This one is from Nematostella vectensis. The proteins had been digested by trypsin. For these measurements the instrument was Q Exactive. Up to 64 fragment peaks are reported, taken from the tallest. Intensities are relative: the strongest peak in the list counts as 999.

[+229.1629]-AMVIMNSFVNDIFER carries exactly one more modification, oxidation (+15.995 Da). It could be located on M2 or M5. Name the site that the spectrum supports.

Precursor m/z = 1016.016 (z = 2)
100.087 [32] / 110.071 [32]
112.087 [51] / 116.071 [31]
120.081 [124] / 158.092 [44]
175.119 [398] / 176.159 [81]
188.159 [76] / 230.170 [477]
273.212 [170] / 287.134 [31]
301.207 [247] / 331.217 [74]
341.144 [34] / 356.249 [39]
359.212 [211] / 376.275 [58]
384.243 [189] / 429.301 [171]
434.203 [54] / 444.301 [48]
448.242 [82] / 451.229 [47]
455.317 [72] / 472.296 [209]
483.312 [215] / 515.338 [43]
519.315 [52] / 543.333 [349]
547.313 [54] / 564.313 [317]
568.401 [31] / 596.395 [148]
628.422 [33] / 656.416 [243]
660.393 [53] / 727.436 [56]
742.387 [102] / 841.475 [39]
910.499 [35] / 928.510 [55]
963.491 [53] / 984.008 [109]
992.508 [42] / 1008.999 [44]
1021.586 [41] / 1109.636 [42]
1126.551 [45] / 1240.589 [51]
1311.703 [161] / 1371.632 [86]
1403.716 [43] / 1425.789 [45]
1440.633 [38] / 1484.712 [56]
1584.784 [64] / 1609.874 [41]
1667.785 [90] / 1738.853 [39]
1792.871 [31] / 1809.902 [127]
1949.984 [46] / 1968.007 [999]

Answer: M2 ([+229.1629]-AM[+15.9949]VIMNSFVNDIFER). Fits M2, not M5: b2 at 448.242, y11 at 1371.632 and y12 at 1484.712.

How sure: 99%
Peak annotations: 175.119 y1, 451.229 y3, 564.313 y4, 1126.551 y9, 1240.589 y10, 1371.632 y11, 1484.712 y12, 301.207 b1, 448.242 b2, 547.313 b3, 660.393 b4, 992.508 b7, 158.092 y1-NH3, 287.134 y2-NH3, 434.203 y3-NH3, 384.243 b2-CH4SO, 483.312 b3-CH4SO, 596.395 b4-CH4SO, 727.436 b5-CH4SO, 841.475 b6-CH4SO, 928.510 b7-CH4SO, 1403.716 b11-CH4SO, 273.212 a1, 519.315 a3, 984.008 prec-CH4SO²⁺, 112.087 R-NH3 immonium, 120.081 F immonium, 230.170 intact tag